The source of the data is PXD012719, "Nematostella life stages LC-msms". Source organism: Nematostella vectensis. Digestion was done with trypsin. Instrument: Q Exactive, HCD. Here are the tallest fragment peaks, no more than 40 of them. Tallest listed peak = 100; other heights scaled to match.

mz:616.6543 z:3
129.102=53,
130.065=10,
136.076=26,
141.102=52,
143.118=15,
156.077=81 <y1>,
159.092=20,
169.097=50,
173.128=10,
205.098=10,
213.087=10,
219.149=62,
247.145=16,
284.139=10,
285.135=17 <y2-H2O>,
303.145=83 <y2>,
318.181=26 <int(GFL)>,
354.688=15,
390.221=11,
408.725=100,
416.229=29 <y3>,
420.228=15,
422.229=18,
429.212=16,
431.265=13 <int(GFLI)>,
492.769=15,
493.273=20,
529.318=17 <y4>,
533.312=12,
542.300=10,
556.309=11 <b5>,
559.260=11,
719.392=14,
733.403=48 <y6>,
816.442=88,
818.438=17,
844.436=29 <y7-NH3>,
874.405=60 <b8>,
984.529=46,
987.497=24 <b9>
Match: KLADQC[Carbamidomethyl]TGLQGFLIFH
Confidence in the match: confident
Also possible: none in contention
Molecular formula: C84H130N22O23S | Calculated mass: 1846.9400 Da | Matched intensity: 37% | Backbone bonds with an ion: 8 of 15 | Measured neutral mass: 1846.941 Da | Cleavage: one end was not made by the enzyme | Order not fixed by the main ion series: K1-Q5, C6-G8, G11-F12